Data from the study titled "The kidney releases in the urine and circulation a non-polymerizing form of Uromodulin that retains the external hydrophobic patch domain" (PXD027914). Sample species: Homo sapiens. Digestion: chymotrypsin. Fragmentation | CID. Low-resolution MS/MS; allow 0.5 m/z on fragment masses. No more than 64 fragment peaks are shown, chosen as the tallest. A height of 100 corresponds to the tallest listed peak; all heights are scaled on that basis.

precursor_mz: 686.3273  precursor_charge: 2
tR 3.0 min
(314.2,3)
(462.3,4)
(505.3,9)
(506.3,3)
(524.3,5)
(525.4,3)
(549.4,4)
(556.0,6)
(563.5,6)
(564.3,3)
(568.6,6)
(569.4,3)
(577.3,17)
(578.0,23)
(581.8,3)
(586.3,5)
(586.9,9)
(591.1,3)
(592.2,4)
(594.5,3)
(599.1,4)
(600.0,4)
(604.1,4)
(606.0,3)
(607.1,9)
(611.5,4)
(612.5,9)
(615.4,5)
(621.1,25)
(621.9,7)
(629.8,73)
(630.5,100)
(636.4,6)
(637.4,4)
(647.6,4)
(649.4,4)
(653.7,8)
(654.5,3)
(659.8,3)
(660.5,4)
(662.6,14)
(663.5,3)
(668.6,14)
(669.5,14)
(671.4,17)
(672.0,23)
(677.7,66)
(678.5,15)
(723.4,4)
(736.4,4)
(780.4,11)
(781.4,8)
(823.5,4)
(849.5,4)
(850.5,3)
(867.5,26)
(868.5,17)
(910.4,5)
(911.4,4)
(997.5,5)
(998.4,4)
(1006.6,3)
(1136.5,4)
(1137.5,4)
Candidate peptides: {"SSSSRSGSSSSRSL": 0.99}
Elemental formula: C50H90N20O25
Mass error: +1.1 ppm
Intensity explained: 35%
Bond coverage: 9 of 13
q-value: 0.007
Taxon: Homo sapiens
Order not shown by the fragments: S1-R5
Peak annotations:
* 462.3 = y4
* 505.3 = b5
* 506.3 = b5 isotope
* 549.4 = y5
* 577.3 = b12++
* 592.2 = b6
* 621.1 = b13++
* 636.4 = y6
* 649.4 = b7
* 677.7 = precursor-H2O++
* 723.4 = y7
* 736.4 = b8
* 780.4 = y8
* 823.5 = b9
* 849.5 = y9-H2O
* 867.5 = y9
* 868.5 = y9 isotope
* 910.4 = b10
* 911.4 = b10 isotope
* 997.5 = b11
* 998.4 = b11 isotope
* 1006.6 = y10-NH3
* 1136.5 = b12-NH3